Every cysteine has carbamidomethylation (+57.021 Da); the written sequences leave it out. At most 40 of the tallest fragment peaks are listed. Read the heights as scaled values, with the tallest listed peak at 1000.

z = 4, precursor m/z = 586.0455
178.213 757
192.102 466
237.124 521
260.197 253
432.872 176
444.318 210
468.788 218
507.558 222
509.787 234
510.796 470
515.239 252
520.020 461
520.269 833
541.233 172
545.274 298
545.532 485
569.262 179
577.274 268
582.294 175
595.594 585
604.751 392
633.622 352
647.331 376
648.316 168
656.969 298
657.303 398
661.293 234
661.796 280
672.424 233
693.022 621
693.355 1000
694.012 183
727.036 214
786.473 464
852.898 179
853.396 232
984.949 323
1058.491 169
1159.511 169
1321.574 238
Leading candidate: YTHYNERDEIPHNDIALLK
Posterior probability: 99%
Other possibilities: none in contention
Modifications: none; Calculated monoisotopic mass: 2340.1499 Da; Mass error: +1.3 ppm; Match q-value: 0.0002; Species: Macaca mulatta; Neutral mass: 2340.153 Da
Annotation:
178.213 757 (n/a)
192.102 466 (n/a)
237.124 521 (a2)
260.197 253 (y2)
432.872 176 (n/a)
444.318 210 (y4)
468.788 218 (n/a)
507.558 222 (n/a)
509.787 234 (n/a)
510.796 470 (y9^2)
515.239 252 (n/a)
520.020 461 (y17^4)
520.269 833 (y17^4 M+1)
541.233 172 (n/a)
545.274 298 (n/a)
545.532 485 (n/a)
569.262 179 (n/a)
577.274 268 (internal-PHNDI)
582.294 175 (n/a)
595.594 585 (b14^3)
604.751 392 (b9^2)
633.622 352 (n/a)
647.331 376 (y16^3)
648.316 168 (n/a)
656.969 298 (b16^3)
657.303 398 (b16^3 M+1)
661.293 234 (b10^2)
661.796 280 (b10^2 M+1)
672.424 233 (y6)
693.022 621 (y17^3)
693.355 1000 (y17^3 M+1)
694.012 183 (n/a)
727.036 214 (n/a)
786.473 464 (y7)
852.898 179 (n/a)
853.396 232 (n/a)
984.949 323 (b16^2)
1058.491 169 (n/a)
1159.511 169 (n/a)
1321.574 238 (b10)

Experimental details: Sample organism: Macaca mulatta. Conditions of this sample: material: depleted plasma; health: cortical injury of primary motor cortex; time: 14 days after injury (before second infusion). The proteins were cleaved with trypsin. Precursors were fragmented using HCD; instrument: Orbitrap Fusion Lumos.